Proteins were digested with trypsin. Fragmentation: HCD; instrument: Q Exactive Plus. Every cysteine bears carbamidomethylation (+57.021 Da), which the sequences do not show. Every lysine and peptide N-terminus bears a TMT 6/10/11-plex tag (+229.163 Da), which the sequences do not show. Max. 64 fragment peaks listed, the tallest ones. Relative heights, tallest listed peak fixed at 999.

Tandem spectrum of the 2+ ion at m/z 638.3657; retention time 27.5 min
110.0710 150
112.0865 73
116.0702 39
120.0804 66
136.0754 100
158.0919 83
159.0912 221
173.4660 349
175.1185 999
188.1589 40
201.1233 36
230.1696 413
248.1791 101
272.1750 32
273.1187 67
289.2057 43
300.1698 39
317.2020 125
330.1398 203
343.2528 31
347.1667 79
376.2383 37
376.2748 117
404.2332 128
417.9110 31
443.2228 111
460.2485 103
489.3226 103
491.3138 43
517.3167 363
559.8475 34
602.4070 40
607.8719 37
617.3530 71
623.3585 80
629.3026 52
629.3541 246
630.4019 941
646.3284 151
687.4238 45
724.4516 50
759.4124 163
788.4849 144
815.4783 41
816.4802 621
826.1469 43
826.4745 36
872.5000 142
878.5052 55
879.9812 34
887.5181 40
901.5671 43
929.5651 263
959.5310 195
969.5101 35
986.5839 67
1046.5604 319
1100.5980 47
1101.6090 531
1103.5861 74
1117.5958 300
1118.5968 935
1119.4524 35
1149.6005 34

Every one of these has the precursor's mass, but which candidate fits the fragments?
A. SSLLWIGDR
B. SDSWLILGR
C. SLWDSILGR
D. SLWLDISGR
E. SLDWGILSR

A, namely SSLLWIGDR.

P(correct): 99%
Peaks accounted for: immonium R-NH3 (112.09); y1-NH3 (158.09); immonium W (159.09); y1 (175.12); internal-SL (201.12); tag ion (230.17); internal-LW-CO (272.18); y2-NH3 (273.12); a1 (289.21); internal-LW (300.17); b1 (317.20); y3-NH3 (330.14); y3 (347.17); a2 (376.24); b2 (404.23); y4-NH3 (443.22); y4 (460.25); a3 (489.32); b3 (517.32); a4 (602.41); y5-NH3 (629.30); parent-H2O^2+ (629.35); b4 (630.40); y5 (646.33); y6 (759.41); a5 (788.48); b5 (816.48); y7 (872.50); a6 (901.57); b6 (929.57); y8 (959.53); b7 (986.58); b8 (1101.61)